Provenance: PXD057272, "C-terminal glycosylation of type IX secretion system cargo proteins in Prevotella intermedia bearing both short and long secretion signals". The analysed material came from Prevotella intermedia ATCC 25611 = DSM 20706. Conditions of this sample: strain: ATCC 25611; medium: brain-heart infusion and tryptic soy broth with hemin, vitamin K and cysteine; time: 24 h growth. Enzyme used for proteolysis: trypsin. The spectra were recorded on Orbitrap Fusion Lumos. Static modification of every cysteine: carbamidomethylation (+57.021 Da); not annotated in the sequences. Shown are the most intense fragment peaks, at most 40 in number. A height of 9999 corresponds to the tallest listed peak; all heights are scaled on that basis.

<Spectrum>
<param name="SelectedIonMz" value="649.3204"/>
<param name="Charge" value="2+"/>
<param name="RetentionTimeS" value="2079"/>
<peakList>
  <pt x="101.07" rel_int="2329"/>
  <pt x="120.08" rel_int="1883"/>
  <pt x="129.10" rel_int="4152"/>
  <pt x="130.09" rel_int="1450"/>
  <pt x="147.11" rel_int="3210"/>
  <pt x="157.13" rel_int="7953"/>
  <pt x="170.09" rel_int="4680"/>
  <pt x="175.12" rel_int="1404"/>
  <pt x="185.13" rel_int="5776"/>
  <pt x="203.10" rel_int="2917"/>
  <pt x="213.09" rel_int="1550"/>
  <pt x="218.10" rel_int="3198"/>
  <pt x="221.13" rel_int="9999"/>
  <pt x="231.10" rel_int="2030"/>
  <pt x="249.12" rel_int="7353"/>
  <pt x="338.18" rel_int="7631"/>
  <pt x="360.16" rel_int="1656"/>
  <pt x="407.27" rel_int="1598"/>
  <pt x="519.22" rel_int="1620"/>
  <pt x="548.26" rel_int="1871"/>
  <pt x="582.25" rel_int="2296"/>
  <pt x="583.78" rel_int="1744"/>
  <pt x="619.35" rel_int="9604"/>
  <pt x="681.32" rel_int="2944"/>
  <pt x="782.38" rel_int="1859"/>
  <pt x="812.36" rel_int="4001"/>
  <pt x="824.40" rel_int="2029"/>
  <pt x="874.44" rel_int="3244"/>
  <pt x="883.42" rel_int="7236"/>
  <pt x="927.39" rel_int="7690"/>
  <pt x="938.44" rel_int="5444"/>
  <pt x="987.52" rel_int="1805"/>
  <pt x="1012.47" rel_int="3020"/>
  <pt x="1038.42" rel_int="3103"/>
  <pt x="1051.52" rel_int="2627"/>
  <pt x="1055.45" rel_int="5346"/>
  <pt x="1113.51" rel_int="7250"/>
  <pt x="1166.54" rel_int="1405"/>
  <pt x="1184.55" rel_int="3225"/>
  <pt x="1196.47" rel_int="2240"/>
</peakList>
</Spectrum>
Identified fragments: {"147.11": "y1", "407.27": "y3", "619.35": "y5", "782.38": "y6", "883.42": "y7", "1012.47": "y8", "1113.51": "y9", "1184.55": "y10", "185.13": "b2", "129.10": "y1-H2O", "130.09": "y1-NH3", "548.26": "y9-H2O^2+", "1166.54": "y10-H2O", "583.78": "y10-H2O^2+", "157.13": "a2", "360.16": "internal PDF", "120.08": "F immonium"}
What it could be:
#1 IATETM[+31.9898]PDFIK 90%
Formula: C57H92N12O20S | Calculated mass: 1296.6272 Da | Mass error: -0.7 ppm | Explained intensity: 43% | Backbone bonds with an ion: 8 of 10 | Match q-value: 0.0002 | Precursor neutral mass: 1296.626 Da | Order not fixed by the main ion series: P7-D8, F9-I10